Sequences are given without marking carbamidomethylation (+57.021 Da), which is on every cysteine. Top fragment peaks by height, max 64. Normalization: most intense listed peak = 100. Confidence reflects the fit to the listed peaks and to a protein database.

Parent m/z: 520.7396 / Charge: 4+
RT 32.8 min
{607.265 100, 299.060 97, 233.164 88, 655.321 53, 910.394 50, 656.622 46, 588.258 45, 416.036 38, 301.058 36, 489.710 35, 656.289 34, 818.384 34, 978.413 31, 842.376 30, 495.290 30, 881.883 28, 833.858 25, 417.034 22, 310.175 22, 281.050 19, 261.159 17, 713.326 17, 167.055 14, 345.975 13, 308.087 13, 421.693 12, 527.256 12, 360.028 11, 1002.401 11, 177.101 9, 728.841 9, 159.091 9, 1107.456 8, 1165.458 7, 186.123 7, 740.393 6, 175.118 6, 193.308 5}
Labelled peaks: 310.175: y2+ +YK, 495.290: y4+ +GK, 655.321: y5+ +C, 818.384: y6+ +Y, 978.413: y7+ +C, 489.710: y7++, 1107.456: y8+ +E, 881.883: y13++, 588.258: y13+++, 910.394: y14++ +G, 607.265: y14+++, 656.289: y15+++ +F, 261.159: b2+ +IF, 233.164: a2+, 186.123: internal GK, 159.091: immonium W, 656.622: y15+++ 13C
First choice: IFGPTRDWECYCGKYK, probability 99%
Molecular formula: C94H134N24O26S2
Calculated monoisotopic mass: 2078.9343 Da
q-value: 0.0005
Protein match: DNA-directed RNA polymerase subunit beta' (rpoC, A0QS66)
Residues: 51-66
Organism: Mycolicibacterium smegmatis
Observed mass: 2078.929 Da
Stretches of unproven order: P4-W8, G13-K14, Y15-K16

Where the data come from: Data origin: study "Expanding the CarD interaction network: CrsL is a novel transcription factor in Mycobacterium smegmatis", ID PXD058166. Sample: Mycolicibacterium smegmatis. Conditions of this sample: material: cells; genotype: CarD-FLAG; treatment: anhydrotetracycline induction; dose: 1 ng/mL anhydrotetracycline; time: stationary phase (24 h); medium: Middlebrook 7H9 with 0.2% glycerol and 0.05% Tween 80; extract: anti-FLAG immunoprecipitation eluate. Protease for the digest: trypsin. The instrument was Orbitrap Fusion Lumos, and the fragmentation method was HCD.